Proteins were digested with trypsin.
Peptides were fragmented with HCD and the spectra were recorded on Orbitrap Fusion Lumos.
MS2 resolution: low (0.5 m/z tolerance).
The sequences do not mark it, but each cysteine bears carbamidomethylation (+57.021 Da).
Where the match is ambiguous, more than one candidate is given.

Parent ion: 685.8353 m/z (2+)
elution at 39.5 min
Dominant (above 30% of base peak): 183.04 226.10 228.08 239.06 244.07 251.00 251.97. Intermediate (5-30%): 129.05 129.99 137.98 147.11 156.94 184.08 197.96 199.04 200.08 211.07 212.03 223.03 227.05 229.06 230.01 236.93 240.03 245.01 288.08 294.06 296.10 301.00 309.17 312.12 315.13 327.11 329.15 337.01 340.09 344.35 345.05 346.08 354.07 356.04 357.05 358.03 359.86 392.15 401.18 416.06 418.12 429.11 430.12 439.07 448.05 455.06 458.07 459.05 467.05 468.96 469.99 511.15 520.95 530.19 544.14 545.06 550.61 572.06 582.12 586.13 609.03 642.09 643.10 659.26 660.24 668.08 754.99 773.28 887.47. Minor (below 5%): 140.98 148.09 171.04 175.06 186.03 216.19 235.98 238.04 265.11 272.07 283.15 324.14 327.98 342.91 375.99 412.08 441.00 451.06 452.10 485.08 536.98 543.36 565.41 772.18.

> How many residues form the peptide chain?
Length: 12 residues.

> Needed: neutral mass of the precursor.
Evaluating 2 × (m/z − 1.00728) gives 1369.656 Da.

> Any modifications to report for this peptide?
No, nothing to report.

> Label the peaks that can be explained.
129.05 is y(1)-18, 147.11 is y(1), 200.08 is a(2), 211.07 is b(2)-17, 226.10 is y(2)-18, 228.08 is b(2), 244.07 is y(2), 315.13 is y(3), 329.15 is a(3), 340.09 is b(3)-17, 357.05 is b(3), 429.11 is y(4), 485.08 is b(4), 544.14 is y(5), 582.12 is b(5)-17, 659.26 is y(6)

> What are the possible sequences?
LNEQNLDDNAPK [near certain, 99%]

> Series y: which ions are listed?
y1, y2, y3, y4, y5 and y6.